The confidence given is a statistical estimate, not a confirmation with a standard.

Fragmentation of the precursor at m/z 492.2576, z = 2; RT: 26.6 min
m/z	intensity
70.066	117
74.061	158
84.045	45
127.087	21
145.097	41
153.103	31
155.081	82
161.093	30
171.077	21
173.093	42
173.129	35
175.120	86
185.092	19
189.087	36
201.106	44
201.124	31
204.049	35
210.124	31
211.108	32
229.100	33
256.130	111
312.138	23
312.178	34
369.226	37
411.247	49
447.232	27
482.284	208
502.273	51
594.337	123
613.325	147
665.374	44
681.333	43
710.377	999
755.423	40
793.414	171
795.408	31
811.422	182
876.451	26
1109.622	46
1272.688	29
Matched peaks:
175.120,y1 +R
312.178,y2 +H
411.247,y3 +V
482.284,y4 +A
613.325,y5 +M
710.377,y6 +P
811.422,y7 +T
173.093,b2 +AT
793.414,y7-H2O
155.081,b2-H2O
256.130,b3-H2O
145.097,a2
201.106,internal PM-CO
229.100,internal PM
70.066,immonium P
74.061,immonium T
Top candidate: ATTPMAVHR
Certainty: 99%
Modifications: none
Precursor error: -1.2 ppm
Matched intensity: 74%
Backbone bonds with an ion: 7 of 8
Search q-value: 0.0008
From protein: E3 ubiquitin-protein ligase UBR5 (UBR5, O95071)
Measured neutral mass: 982.501 Da

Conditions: The origin of the sample is Homo sapiens. Conditions of this sample: extract: MHC class I immunoprecipitated peptides. The peptides under study were measured in the absence of a protease digestion step. Source instrument: orbitrap.